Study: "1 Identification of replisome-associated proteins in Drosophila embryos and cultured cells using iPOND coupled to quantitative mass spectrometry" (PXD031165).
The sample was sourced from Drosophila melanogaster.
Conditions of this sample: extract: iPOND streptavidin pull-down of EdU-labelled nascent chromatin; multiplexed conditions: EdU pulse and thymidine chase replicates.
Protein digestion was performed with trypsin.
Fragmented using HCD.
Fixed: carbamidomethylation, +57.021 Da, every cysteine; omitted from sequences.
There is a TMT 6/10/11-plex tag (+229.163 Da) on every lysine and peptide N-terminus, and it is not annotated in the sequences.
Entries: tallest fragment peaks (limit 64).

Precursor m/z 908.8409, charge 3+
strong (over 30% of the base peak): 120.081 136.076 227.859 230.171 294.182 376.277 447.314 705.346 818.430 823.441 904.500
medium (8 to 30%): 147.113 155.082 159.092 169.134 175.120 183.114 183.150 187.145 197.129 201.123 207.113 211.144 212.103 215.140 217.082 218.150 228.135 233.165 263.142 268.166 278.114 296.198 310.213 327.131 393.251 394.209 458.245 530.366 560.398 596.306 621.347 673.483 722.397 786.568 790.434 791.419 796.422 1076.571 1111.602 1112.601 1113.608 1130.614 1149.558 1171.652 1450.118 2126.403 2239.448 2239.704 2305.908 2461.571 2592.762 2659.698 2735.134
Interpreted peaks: [(376.277, "y1 +K"), (447.314, "y2 +A"), (560.398, "y3 +L"), (673.483, "y4 +L"), (786.568, "y5 +I"), (621.347, "b3 +YVE"), (722.397, "b4 +T"), (823.441, "b5 +T"), (1149.558, "b8 +PND"), (327.131, "internal-PND"), (120.081, "imm F"), (136.076, "imm Y"), (230.171, "whole tag")]
Putative peptide: YVETTPNDFGLTIEEILLAK
Confidence: 90%
Elemental formula: C120[13C]8H204N24[15N]2O38; Theoretical neutral mass: 2723.5039 Da; Bonds covered: 9 of 19; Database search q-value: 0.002; Protein match: Protein KRI1 homolog (CG5645, Q9VTU0); Species: Drosophila melanogaster; Precursor neutral mass: 2723.501 Da